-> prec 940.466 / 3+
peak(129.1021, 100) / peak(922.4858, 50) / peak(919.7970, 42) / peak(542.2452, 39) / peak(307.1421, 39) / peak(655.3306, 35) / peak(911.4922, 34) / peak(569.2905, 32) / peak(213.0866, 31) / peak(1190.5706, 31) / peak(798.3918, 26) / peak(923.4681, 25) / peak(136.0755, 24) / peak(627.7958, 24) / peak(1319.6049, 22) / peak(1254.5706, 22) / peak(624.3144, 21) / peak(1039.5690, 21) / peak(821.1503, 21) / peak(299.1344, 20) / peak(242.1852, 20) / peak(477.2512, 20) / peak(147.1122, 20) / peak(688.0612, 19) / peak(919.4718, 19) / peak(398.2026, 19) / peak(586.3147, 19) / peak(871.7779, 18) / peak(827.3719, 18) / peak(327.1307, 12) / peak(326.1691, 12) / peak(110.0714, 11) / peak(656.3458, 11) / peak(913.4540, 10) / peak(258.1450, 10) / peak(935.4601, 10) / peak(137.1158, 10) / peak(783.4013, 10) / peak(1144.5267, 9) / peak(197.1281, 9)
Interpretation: KLETNPDIKPSNVEPM(ox)EKEFGLC(cam)K
Match confidence: high
Alternative assignments: n/a
PTMs: oxidation on M16 and carbamidomethylation on C23
Calculated monoisotopic mass: 2818.3881 Da
Bond coverage: 10 of 23
Source protein: Guanine nucleotide-binding protein-like 3 (GNL3, Q9BVP2)
Species: Homo sapiens
Observed mass: 2818.376 Da
Residues whose order the peaks leave open: K1-L2, E3-N5, P6-D7, P10-E14, P15-E19, G21-L22
Fragment annotation: 129.10 -> y1-H2O, 147.11 -> y1, 242.19 -> b2, 299.13 -> int(PSN), 307.14 -> y2, 326.17 -> int(PDI), 327.13 -> int(NPD), 398.20 -> int(PSNV), 477.25 -> y4, 569.29 -> b5-NH3, 586.31 -> b5, 624.31 -> y5, 627.80 -> y10++, 783.40 -> b14++, 798.39 -> b7, 911.49 -> b8, 1039.57 -> b9, 1254.57 -> y10

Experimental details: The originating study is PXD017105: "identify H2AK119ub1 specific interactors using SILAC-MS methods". The sample was prepared from Homo sapiens. The study seeks nuclear proteins that bind specifically to nucleosomes carrying H2A lysine 119 monoubiquitination. Immobilised unmodified H2A or H2AK119ub1 mononucleosomes were incubated with SILAC light or heavy 293T nuclear extracts, and the pull-downs were combined and analysed in forward and label-swapped reverse experiments, each in duplicate. Experimental condition: strain: HEK293T; material: nuclear extract pull-down; extract: mononucleosome pull-down, in-gel digest; bait: H2AK119ub1 mononucleosome and unmodified H2A mononucleosome mixed. Digestion enzyme: trypsin. Spectra from Q Exactive, fragmentation method HCD.